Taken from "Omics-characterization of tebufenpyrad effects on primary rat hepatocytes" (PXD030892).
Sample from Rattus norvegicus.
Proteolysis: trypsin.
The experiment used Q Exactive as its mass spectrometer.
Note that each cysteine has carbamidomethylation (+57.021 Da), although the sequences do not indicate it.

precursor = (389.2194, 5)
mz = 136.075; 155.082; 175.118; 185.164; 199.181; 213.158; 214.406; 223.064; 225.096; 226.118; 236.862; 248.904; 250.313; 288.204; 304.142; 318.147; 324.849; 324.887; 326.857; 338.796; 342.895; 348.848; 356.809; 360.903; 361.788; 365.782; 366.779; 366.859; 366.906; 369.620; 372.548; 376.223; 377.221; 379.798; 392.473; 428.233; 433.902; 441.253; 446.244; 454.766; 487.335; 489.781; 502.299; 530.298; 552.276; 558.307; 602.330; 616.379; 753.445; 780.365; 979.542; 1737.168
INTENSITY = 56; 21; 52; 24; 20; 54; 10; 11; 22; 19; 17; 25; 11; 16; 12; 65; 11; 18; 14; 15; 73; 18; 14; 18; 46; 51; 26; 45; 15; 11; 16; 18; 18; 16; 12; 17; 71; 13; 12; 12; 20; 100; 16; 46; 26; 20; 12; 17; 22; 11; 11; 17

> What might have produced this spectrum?
VIYPGLPSHPQHELAKR - 99%

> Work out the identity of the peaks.
489.781 [y8²⁺], 433.902 [y11³⁺], 318.147 [internal YPG], 136.075 [imm. Y], 213.158 [b2], 175.118 [y1], 530.298 [b5], 185.164 [a2], 753.445 [y6], 225.096 [internal SH], 155.082 [internal PG], 487.335 [y4], 558.307 [y9²⁺], 226.118 [internal PQ], 377.221 [y6²⁺], 376.223 [b3], 616.379 [y5], 502.299 [a5], 326.857 [y8³⁺], 441.253 [y7²⁺]

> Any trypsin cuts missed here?
The enzyme failed to cut after K16, giving a count of 1.